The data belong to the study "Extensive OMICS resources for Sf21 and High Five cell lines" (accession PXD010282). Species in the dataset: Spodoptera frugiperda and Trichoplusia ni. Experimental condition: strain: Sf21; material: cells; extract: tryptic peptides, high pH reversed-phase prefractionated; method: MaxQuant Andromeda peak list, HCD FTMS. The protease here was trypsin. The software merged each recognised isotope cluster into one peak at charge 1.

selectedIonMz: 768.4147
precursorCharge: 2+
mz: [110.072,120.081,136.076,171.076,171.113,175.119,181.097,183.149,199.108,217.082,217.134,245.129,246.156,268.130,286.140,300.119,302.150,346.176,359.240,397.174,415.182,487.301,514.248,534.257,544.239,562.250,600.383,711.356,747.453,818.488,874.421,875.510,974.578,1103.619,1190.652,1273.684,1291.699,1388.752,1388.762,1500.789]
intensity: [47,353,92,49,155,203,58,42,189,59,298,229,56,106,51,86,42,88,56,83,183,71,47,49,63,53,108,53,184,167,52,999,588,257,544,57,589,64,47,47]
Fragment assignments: 175.119 is y1; 246.156 is y2; 359.240 is y3; 487.301 is y4; 600.383 is y5; 747.453 is y6; 818.488 is y7; 875.510 is y8; 974.578 is y9; 1103.619 is y10; 1190.652 is y11; 1291.699 is y12; 1388.752 is y13; 245.129 is b2; 346.176 is b3; 562.250 is b5; 1273.684 is y12-H2O; 544.239 is b5-H2O; 217.134 is a2; 534.257 is a5; 171.113 is int PT-CO; 181.097 is int PT-H2O; 199.108 is int PT; 217.082 is int SE; 268.130 is int PTS-H2O; 286.140 is int PTS; 415.182 is int PTSE; 514.248 is int PTSEV; 120.081 is F immonium
Assignment: FPTSEVGAFLQLAR
Reliability: 99%
Alternatives: nothing close
Monoisotopic mass: 1534.8144 Da
Mass error: +0.3 ppm
Intensity explained: 90%
Backbone bonds with an ion: 13 of 13
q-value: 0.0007
Observed mass: 1534.815 Da
Order not fixed by the main ion series: none